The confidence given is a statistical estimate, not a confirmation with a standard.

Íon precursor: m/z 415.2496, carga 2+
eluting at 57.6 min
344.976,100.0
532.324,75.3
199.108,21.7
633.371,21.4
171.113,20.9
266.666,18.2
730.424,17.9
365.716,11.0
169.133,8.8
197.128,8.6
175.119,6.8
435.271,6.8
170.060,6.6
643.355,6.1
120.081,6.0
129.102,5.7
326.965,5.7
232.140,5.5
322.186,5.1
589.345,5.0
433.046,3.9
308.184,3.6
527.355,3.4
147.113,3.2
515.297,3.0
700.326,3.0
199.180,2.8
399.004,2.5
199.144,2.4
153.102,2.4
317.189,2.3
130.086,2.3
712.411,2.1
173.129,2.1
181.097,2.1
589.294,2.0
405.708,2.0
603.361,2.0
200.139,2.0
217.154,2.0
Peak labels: 175.119: y1 +R; 322.186: y2 +F; 435.271: y3 +L; 532.324: y4 +P; 266.666: y4^2+; 633.371: y5 +T; 317.189: y5^2+; 730.424: y6 +P; 365.716: y6^2+; 197.128: b2 +VP; 515.297: y4-17; 308.184: y5-18^2+; 712.411: y6-18; 169.133: a2; 171.113: int PT-28; 181.097: int PT-18; 199.108: int PT; 120.081: Imm-F
Candidate: VPTPLFR
Match probability: 99%
Other possibilities: none close
Molecular formula: C40H64N10O9 | Error: -1.4 ppm | Bond coverage: 6 of 6

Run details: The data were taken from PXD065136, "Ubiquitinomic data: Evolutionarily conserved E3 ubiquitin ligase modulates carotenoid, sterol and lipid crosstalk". The sample under study is from Phaffia rhodozyma. Experimental condition: strain: CBS 6938; genotype: wild type; material: cells; time: 12 h culture; extract: K-ε-GG ubiquitin remnant peptide enrichment. Proteolysis was carried out with trypsin. Mass spectrometer: Q Exactive HF-X. Fragmentation method: HCD.